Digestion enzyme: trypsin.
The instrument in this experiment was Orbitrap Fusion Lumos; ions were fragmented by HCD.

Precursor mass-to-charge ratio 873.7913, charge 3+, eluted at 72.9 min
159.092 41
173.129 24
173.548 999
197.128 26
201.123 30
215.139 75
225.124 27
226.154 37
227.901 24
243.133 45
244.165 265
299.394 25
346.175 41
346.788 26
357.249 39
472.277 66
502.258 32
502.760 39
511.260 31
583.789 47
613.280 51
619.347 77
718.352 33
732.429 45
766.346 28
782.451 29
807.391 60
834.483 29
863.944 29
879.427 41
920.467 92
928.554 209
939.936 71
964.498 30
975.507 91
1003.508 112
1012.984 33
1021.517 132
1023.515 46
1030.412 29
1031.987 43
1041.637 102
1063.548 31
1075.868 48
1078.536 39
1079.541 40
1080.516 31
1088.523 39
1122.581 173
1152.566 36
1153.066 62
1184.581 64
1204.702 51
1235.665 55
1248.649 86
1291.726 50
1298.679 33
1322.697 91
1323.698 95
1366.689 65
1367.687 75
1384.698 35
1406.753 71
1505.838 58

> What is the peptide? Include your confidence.
ASEKLDYITYLSIFDQLFDIPK
Match probability: 0.99
Could also be: n/a

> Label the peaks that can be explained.
y2-H2O (226.154) | y2 (244.165) | y3 (357.249) | y4 (472.277) | b9-H2O²⁺ (502.258) | b9-H2O²⁺ iso1 (502.760) | b9²⁺ (511.260) | b10-H2O²⁺ (583.789) | y5 (619.347) | y6 (732.429) | b7 (807.391) | b8 (920.467) | y8 (975.507) | b9-H2O (1003.508) | b9 (1021.517) | y9 (1122.581) | b10 (1184.581) | y10 (1235.665) | y11 (1322.697) | y11 iso1 (1323.698) | b12-H2O (1366.689) | b12-H2O iso1 (1367.687) | b12 (1384.698)

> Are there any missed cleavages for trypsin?
1 (after K4).

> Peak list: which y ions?
y2, y3, y4, y5, y6, y8, y9, y10 and y11.

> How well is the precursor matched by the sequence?
We calculate m/z 873.7913, so the error is 0.0 ppm.